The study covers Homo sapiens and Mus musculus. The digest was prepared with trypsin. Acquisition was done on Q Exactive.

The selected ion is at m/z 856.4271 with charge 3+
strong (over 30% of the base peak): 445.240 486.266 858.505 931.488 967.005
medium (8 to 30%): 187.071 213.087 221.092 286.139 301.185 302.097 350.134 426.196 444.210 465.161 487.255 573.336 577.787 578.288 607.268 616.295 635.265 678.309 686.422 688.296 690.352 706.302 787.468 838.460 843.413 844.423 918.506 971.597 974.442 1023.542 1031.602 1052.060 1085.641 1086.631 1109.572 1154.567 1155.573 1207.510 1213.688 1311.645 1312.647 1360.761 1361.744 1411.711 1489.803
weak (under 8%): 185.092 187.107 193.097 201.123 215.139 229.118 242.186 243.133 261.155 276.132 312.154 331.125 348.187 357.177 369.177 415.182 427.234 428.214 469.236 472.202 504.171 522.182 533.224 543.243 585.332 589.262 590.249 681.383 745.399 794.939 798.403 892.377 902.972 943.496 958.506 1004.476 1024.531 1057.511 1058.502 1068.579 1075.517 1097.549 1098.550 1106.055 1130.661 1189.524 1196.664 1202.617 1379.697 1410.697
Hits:
  YGEDGLAGESVEFQNLATLKPSNK: very high
Modifications: none | Elemental formula: C112H175N29O40 | Explained intensity: 63% | Neutral mass: 2566.259 Da
Marked peaks: y(2) 261.16, y(3) 348.19, y(4) 445.24, y(5) 573.34, y(6) 686.42, y(7) 787.47, y(8) 858.51, y(9) 971.60, y(10) 1085.64, y(11) 1213.69, y(12) 1360.76, y(13) 1489.80, y(13)²⁺ 745.40, y(14)²⁺ 794.94, y(15)²⁺ 838.46, y(16)²⁺ 902.97, y(17)²⁺ 931.49, y(18)²⁺ 967.01, y(19)²⁺ 1023.54, y(20)²⁺ 1052.06, y(21)²⁺ 1109.57, y(23)²⁺ 1202.62, b(2) 221.09, b(3) 350.13, b(4) 465.16, b(5) 522.18, b(6) 635.27, b(7) 706.30, b(9) 892.38, b(12) 1207.51, y(4)-H2O 427.23, y(4)-NH3 428.21, y(11)-NH3 1196.66, b(5)-H2O 504.17, b(7)-H2O 688.30, a(2) 193.10, a(6) 607.27, a(7) 678.31, internal PS 185.09, internal GE 187.07, internal SV 187.11, internal VE-CO 201.12, internal TL 215.14, internal VE 229.12, internal LK 242.19, internal FQ 276.13, internal DGL 286.14, internal GED 302.10, internal DGLA 357.18, internal EDGL 415.18